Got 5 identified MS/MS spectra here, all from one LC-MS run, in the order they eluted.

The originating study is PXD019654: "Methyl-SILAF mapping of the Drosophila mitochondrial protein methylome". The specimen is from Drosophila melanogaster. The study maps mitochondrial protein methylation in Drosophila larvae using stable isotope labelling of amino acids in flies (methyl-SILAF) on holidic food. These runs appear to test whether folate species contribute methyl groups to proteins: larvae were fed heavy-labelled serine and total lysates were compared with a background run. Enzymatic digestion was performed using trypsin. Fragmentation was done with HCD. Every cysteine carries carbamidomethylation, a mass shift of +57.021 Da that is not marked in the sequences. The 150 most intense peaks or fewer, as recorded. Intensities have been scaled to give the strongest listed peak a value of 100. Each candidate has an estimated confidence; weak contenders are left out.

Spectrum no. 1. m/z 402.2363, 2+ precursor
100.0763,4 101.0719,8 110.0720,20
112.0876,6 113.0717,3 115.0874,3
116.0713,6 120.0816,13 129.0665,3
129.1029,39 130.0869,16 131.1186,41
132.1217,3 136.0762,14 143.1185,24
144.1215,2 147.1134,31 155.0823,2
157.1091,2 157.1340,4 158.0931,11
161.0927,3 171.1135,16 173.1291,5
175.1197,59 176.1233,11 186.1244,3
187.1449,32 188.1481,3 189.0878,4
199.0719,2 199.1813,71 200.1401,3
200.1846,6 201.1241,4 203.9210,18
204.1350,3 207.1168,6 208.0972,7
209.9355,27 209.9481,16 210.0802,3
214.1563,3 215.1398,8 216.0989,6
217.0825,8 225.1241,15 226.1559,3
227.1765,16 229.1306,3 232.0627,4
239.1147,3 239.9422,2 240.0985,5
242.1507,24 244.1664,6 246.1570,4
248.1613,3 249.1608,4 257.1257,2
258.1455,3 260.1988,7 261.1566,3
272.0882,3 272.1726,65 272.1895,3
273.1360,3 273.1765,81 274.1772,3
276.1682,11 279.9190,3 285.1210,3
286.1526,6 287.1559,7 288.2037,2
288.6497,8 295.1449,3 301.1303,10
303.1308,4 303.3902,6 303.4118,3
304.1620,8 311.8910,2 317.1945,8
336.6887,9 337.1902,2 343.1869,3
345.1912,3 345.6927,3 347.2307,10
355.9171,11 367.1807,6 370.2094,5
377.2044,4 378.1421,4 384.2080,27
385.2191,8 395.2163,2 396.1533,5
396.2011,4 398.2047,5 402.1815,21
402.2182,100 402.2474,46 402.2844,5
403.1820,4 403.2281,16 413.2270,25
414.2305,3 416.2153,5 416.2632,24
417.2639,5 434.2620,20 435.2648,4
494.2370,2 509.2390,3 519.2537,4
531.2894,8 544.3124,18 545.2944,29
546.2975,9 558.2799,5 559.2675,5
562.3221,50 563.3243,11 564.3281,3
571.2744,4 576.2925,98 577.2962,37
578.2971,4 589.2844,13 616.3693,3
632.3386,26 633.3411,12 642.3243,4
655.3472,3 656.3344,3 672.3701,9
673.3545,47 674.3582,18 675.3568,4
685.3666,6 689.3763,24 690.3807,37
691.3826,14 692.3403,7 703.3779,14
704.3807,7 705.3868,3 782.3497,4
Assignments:
ion	m/z
y1+	147.1134
y2+	260.1988
y3+	347.2307
y4+	434.2620
y5+	562.3221
y6+	690.3807
b2+	242.1507
b3+	370.2094
y1-H2O+	129.1029
y1-NH3+	130.0869
y5-H2O+	544.3124
y5-NH3+	545.2944
y6-H2O+	672.3701
y6-NH3+	673.3545
y6-H2O++	336.6887
b2-NH3+	225.1241
a2+	214.1563
internal QSS-H2O	285.1210
internal QSS	303.1308
internal QSSL	416.2153
immonium Q	101.0719
y6-H2O++ iso1	337.1902
y4+ iso1	435.2648
y5-NH3+ iso1	546.2975
y5+ iso1	563.3243
y5+ iso2	564.3281
y6-NH3+ iso1	674.3582
y6-NH3+ iso2	675.3568
y6+ iso1	691.3826
Peptide: LQQSSLK, 0.99
Mods: none
Share of listed intensity explained: 24%
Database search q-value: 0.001
Source protein: Heat shock 70 kDa protein cognate 5 (Hsc70-5, P29845)
Residues whose order the peaks leave open: none

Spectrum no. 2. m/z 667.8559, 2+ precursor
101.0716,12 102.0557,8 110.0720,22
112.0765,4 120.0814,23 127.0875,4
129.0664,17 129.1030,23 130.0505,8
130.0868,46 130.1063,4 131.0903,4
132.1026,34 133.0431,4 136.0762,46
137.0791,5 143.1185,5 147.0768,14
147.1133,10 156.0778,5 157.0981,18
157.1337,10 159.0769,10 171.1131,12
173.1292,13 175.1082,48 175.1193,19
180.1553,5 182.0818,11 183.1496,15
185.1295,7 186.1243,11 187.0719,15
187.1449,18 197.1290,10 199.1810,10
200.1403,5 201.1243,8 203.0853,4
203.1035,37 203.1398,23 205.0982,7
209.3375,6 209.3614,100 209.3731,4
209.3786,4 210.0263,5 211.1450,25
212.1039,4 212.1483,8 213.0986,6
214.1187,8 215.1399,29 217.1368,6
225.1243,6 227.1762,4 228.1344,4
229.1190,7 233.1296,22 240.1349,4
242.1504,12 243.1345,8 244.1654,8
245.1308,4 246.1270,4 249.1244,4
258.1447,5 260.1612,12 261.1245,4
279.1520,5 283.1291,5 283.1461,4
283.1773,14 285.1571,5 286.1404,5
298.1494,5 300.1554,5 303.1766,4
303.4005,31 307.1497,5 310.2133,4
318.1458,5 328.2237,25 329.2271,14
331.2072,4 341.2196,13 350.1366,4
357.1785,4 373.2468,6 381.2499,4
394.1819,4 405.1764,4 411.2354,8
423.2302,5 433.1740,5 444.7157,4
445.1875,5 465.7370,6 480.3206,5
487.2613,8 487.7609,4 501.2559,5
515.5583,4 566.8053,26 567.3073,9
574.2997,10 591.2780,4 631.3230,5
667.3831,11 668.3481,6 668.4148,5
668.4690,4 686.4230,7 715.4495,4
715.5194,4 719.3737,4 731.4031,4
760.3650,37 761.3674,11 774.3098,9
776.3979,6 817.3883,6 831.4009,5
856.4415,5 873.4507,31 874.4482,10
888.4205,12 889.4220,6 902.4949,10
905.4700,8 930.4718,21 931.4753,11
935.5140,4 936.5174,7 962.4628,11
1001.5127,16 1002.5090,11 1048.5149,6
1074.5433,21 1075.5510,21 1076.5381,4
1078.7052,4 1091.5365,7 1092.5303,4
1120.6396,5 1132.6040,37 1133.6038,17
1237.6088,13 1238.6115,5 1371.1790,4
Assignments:
ion	m/z
y1+	132.1026
y2+	203.1398
y3+	260.1612
y4+	373.2468
y11+	1132.6040
y11++	566.8053
b2+	203.1035
b3+	300.1554
b4+	357.1785
b7+	776.3979
b9+	962.4628
y2-H2O+	185.1295
y3-H2O+	242.1504
a2+	175.1082
internal PGK	283.1773
internal YGE	350.1366
internal PGKQ	411.2354
internal PGKQY	574.2997
internal PGKQYG	631.3230
immonium Q	101.0716
immonium E	102.0557
immonium Y	136.0762
immonium Y iso1	137.0791
y11++ iso1	567.3073
y11+ iso1	1133.6038
Peptide: TTPGKQYGEIGAL, 0.99
Mods: none
Share of listed intensity explained: 25%
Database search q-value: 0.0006
Source protein: Rhythmically expressed gene 2 protein (Reg-2, Q94915)
Residues whose order the peaks leave open: K5-Y7, G8-E9

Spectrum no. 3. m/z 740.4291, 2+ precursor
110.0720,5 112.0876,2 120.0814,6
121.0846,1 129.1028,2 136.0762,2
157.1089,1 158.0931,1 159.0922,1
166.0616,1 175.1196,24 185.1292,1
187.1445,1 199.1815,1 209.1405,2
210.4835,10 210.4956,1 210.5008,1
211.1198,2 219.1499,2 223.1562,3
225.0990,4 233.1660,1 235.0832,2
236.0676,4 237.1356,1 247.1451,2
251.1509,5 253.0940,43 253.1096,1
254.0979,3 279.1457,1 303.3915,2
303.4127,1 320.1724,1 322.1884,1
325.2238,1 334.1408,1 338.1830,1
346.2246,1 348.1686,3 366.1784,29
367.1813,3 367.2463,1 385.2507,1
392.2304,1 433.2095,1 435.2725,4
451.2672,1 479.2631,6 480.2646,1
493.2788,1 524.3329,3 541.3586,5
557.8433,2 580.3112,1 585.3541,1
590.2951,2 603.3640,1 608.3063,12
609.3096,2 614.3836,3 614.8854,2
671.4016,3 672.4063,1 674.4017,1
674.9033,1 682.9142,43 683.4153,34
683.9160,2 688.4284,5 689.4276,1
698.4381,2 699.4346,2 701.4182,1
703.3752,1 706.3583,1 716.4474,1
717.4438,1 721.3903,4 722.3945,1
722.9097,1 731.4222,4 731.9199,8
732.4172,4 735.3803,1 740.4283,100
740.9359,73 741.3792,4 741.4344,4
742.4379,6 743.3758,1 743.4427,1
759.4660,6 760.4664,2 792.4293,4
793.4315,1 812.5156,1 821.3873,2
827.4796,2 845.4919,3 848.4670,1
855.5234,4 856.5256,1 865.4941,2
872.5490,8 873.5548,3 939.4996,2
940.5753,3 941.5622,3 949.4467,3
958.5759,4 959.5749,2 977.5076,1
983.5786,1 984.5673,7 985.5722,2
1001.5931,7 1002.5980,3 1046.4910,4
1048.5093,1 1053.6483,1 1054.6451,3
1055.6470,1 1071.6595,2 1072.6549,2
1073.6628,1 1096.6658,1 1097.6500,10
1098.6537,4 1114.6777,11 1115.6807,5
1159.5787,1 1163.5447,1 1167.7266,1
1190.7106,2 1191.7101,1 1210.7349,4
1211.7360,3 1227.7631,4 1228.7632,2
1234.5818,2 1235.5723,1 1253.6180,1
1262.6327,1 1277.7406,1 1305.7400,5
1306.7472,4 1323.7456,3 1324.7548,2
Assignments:
ion	m/z
y1+	175.1196
y4+	541.3586
y5+	688.4284
y6+	759.4660
y7+	872.5490
y8+	1001.5931
y9+	1114.6777
y9++	557.8433
y10+	1227.7631
y10++	614.3836
y11++	682.9142
b2+	253.0940
b3+	366.1784
b4+	479.2631
b5+	608.3063
b6+	721.3903
b7+	792.4293
b8+	939.4996
b11+	1305.7400
y1-H2O+	157.1089
y1-NH3+	158.0931
y4-NH3+	524.3329
y5-NH3+	671.4016
y6-NH3+	742.4379
y7-NH3+	855.5234
y8-H2O+	983.5786
y8-NH3+	984.5673
y9-H2O+	1096.6658
y9-NH3+	1097.6500
y10-NH3+	1210.7349
y11-NH3++	674.4017
b2-H2O+	235.0832
b3-H2O+	348.1686
b5-H2O+	590.2951
b6-H2O+	703.3752
a2+	225.0990
a3+	338.1830
a4+	451.2672
a5+	580.3112
a11+	1277.7406
p-H2O++	731.4222
p-NH3++	731.9199
p++	740.4283
internal IA	185.1292
internal HI-CO	223.1562
internal HI	251.1509
internal PLR	367.2463
internal HIIE	493.2788
immonium H	110.0720
immonium R-NH3	112.0876
immonium F	120.0814
immonium F iso1	121.0846
b2+ iso1	254.0979
b3+ iso1	367.1813
b4+ iso1	480.2646
b5+ iso1	609.3096
y10++ iso1	614.8854
y5-NH3+ iso1	672.4063
y11-NH3++ iso1	674.9033
y11++ iso1	683.4153
y11++ iso2	683.9160
y5+ iso1	689.4276
b6+ iso1	722.3945
p-NH3++ iso1	732.4172
p++ iso1	740.9359
p++ iso2	741.4344
y6-NH3+ iso1	743.4427
y6+ iso1	760.4664
b7+ iso1	793.4315
y7-NH3+ iso1	856.5256
y7+ iso1	873.5548
y8-NH3+ iso1	985.5722
y8+ iso1	1002.5980
y9-NH3+ iso1	1098.6537
y9+ iso1	1115.6807
y10-NH3+ iso1	1211.7360
y10+ iso1	1228.7632
b11+ iso1	1306.7472
Peptide: DHIIEIAFPLRR, 0.99
Mods: none
Share of listed intensity explained: 83%
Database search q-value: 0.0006
Source protein: Glutamate dehydrogenase, mitochondrial (Gdh, P54385)
Residues whose order the peaks leave open: P9-R11

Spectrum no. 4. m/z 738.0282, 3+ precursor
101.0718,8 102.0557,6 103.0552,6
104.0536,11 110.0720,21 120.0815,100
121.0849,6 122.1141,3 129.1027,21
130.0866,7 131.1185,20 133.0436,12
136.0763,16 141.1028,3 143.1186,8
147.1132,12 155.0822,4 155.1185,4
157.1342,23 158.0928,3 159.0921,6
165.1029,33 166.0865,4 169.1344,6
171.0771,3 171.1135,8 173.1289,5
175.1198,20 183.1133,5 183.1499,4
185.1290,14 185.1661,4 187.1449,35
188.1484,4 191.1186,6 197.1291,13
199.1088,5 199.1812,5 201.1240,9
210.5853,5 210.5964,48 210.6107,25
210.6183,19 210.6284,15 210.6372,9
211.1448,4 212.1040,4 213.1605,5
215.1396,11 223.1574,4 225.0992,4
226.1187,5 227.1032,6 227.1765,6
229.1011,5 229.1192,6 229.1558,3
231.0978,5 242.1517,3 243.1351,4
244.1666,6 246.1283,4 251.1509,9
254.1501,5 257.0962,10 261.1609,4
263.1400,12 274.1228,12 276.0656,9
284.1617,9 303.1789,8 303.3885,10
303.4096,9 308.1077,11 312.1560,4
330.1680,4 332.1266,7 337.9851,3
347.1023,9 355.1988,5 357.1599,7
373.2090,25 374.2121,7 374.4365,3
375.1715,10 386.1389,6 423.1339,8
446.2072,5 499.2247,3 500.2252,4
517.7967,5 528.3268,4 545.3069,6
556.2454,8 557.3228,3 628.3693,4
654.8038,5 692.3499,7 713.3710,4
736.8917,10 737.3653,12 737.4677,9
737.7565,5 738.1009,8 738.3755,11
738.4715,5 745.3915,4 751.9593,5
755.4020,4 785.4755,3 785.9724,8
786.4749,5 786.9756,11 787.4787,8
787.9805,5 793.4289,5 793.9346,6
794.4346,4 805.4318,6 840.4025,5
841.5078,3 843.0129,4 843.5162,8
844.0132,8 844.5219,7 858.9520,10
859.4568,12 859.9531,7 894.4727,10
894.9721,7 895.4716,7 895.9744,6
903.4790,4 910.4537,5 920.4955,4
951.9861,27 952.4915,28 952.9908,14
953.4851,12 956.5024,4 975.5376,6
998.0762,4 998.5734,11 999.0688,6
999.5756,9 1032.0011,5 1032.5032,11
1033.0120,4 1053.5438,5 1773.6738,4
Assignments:
ion	m/z
y1+	175.1198
y3+	303.1789
y5+	545.3069
y7+	745.3915
y14++	793.4289
y15++	858.9520
y16++	894.4727
y17++	951.9861
y18++	1032.0011
b2+	308.1077
b3+	423.1339
y1-NH3+	158.0928
p+++	737.3653
internal CDA	347.1023
immonium E	102.0557
immonium M	104.0536
immonium F	120.0815
immonium C(cam)	133.0436
immonium F iso1	121.0849
y14++ iso1	793.9346
y14++ iso2	794.4346
y15++ iso1	859.4568
y15++ iso2	859.9531
y16++ iso1	894.9721
y16++ iso2	895.4716
y16++ iso3	895.9744
y17++ iso1	952.4915
y17++ iso2	952.9908
y17++ iso3	953.4851
y18++ iso1	1032.5032
y18++ iso2	1033.0120
Peptide: FCDAMISIREEIAEIEAGR selected as M+2, 0.98
Mods: only the fixed ones
Share of listed intensity explained: 29%
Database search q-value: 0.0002
Source protein: Glycine cleavage system P protein (Gldc, Q9VH09)
Residues whose order the peaks leave open: I6-I12, A13-E14, I15-E16, A17-G18

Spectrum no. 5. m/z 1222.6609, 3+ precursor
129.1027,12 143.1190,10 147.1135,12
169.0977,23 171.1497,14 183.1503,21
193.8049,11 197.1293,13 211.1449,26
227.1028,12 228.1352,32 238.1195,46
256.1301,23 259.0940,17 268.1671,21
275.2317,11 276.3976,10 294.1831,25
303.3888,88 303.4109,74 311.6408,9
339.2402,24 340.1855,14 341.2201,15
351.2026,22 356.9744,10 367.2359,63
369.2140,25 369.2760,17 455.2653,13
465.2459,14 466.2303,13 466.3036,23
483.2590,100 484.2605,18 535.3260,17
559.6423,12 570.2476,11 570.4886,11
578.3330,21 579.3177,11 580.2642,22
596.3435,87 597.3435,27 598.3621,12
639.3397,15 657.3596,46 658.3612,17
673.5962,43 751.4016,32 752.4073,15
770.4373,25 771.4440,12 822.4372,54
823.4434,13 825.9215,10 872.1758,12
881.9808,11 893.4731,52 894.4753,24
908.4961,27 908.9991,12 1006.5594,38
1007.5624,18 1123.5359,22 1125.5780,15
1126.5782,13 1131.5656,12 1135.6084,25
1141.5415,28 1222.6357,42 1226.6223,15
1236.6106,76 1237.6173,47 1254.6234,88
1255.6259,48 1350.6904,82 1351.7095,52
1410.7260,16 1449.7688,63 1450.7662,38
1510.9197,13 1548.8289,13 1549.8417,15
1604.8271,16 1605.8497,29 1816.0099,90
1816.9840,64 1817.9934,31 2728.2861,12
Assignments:
ion	m/z
y1+	147.1135
y2+	294.1831
y4+	535.3260
y4++	268.1671
y6+	751.4016
y7+	822.4372
y8+	893.4731
y9+	1006.5594
y10+	1135.6084
y12+	1350.6904
y13+	1449.7688
y14+	1548.8289
y15+	1605.8497
y17+	1816.0099
y17++	908.4961
b2+	227.1028
b10+	1141.5415
b11+	1254.6234
y1-H2O+	129.1027
b5-H2O+	580.2642
b10-H2O+	1123.5359
b11-H2O+	1236.6106
b15-H2O+	1604.8271
a11+	1226.6223
internal PAS-H2O	238.1195
internal PAS	256.1301
internal INI	341.2201
internal PLGV	367.2359
internal IPAS	369.2140
internal PLGVV	466.3036
internal PASIN	483.2590
internal PASINI	596.3435
internal PASIN iso1	484.2605
internal PASINI iso1	597.3435
y6+ iso1	752.4073
y7+ iso1	823.4434
y8+ iso1	894.4753
y17++ iso1	908.9991
y9+ iso1	1007.5624
b11-H2O+ iso1	1237.6173
b11+ iso1	1255.6259
y13+ iso1	1450.7662
y14+ iso1	1549.8417
Peptide: EPEELKETGQIPASINIPLGVVSQELAASEQLFK selected as M+1, 0.90
Mods: none
Share of listed intensity explained: 60%
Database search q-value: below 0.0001
Source protein: Uncharacterized protein, isoform C (BcDNA:RE30346, Q9VCD9)
Residues whose order the peaks leave open: E1-P2, E3-Q10, P12-I17, P18-L19, S23-Q24, S29-E30, Q31-L32